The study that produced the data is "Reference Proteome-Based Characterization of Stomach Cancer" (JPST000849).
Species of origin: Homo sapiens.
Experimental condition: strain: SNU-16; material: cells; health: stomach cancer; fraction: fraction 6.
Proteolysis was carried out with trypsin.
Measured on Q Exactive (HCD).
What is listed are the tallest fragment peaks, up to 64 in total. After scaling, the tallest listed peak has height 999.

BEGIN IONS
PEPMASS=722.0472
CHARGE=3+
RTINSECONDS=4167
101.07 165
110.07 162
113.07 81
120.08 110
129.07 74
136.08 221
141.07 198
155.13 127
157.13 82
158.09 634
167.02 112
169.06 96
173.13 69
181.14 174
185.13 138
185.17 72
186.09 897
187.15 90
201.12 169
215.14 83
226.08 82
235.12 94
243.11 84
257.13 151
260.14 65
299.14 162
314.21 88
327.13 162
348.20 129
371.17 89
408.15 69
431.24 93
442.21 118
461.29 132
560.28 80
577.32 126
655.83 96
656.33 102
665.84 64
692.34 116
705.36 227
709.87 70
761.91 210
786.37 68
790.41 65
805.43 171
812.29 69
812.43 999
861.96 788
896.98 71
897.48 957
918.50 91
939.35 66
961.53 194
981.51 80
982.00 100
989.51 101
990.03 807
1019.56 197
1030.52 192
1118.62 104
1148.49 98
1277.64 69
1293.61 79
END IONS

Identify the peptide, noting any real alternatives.
NAGQAVTIVAQYR(+6)PEEYSR(+6)
Assignment confidence: 99%
Other candidates: none found

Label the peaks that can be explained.
181.14: y1, 431.24: y3, 560.28: y4, 786.37: y6, 655.83: y10^2+, 705.36: y11^2+, 761.91: y12^2+, 812.43: y13^2+, 861.96: y14^2+, 897.48: y15^2+, 990.03: y17^2+, 186.09: b2, 243.11: b3, 371.17: b4, 442.21: b5, 981.51: y17-NH3^2+, 169.06: b2-NH3, 226.08: b3-NH3, 158.09: a2, 129.07: int. AG, 173.13: int. VT-CO, 187.15: int. TI-CO, 201.12: int. VT, 215.14: int. TI, 257.13: int. AGQ, 314.21: int. VTI, 101.07: Imm-Q, 136.08: Imm-Y, 656.33: y10^2+ 13C

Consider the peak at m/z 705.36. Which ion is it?
Peak at m/z 705.36, assigned y11^2+: the last 11 residues (VAQYRPEEYSR), charge 2+.